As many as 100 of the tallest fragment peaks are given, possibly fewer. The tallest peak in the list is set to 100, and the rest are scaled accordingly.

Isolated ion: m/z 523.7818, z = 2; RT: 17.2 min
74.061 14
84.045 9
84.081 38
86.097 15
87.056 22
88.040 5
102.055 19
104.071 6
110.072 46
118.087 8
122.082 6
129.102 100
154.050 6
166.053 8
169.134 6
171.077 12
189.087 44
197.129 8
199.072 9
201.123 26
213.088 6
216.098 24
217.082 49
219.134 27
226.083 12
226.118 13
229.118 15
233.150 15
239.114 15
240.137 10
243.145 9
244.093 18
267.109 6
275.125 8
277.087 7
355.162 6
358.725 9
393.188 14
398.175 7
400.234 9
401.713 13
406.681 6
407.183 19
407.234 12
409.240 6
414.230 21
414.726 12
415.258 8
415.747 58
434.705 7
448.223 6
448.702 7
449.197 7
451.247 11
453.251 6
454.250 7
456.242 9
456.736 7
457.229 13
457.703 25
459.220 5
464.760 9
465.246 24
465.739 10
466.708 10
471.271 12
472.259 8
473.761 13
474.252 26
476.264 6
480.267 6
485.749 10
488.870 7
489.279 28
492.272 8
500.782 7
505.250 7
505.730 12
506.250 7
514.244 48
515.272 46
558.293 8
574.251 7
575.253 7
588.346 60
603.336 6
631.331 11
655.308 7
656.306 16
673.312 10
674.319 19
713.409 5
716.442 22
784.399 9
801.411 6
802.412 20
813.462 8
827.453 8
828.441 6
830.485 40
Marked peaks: 118.087 y1, 219.134 y2, 489.279 y4, 588.346 y5, 716.442 y6, 358.725 y6^2+, 830.485 y7, 415.747 y7^2+, 480.267 y8^2+, 217.082 b2, 459.220 b4, 558.293 b5, 828.441 b7, 465.246 b8^2+, 201.123 y2-H2O, 471.271 y4-H2O, 813.462 y7-NH3, 407.234 y7-NH3^2+, 199.072 b2-H2O, 456.242 b8-H2O^2+, 456.736 b8-NH3^2+, 189.087 a2, 515.272 parent-NH3^2+, 74.061 imm T, 84.045 imm E-H2O, 84.081 imm K-NH3, 87.056 imm N, 102.055 imm E
Top hit: SENKVRNTV
Estimated confidence: confident, 99%
Modifications: none
Formula: C42H75N15O16
Monoisotopic mass: 1045.5516 Da
Observed mass: 1045.549 Da
Order not shown by the fragments: R6-N7

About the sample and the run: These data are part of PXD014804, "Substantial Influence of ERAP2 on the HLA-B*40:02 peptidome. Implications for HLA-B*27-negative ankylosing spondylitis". The sample derives from Homo sapiens. Take into account that no protease digestion was applied to these peptides. Mass spectrometer Q Exactive, fragmentation HCD.